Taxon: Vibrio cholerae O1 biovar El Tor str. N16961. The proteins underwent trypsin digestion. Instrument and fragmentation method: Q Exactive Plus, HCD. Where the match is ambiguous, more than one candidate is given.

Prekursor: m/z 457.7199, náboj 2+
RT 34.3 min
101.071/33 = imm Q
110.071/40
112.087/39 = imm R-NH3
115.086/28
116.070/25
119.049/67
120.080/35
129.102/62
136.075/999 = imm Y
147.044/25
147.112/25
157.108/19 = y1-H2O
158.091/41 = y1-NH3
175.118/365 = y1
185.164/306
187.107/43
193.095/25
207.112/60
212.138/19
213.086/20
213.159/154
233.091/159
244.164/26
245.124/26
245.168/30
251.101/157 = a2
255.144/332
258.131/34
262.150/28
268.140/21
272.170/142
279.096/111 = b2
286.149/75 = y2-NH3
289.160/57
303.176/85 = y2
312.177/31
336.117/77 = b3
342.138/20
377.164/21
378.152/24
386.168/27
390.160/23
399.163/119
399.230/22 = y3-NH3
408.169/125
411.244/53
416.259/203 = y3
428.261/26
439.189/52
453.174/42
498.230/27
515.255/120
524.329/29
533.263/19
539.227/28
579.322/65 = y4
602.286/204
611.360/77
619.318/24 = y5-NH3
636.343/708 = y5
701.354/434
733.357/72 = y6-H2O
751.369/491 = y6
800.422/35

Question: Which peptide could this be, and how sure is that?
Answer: YDGYIQR
Match probability: 0.99

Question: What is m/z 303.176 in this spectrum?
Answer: The ion y2 accounts for m/z 303.176: the last 2 residues (QR), charge 1+.

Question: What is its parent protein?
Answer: tRNA uridine 5-carboxymethylaminomethyl modification enzyme MnmG (mnmG, Q9KNG4), residues 548 to 554.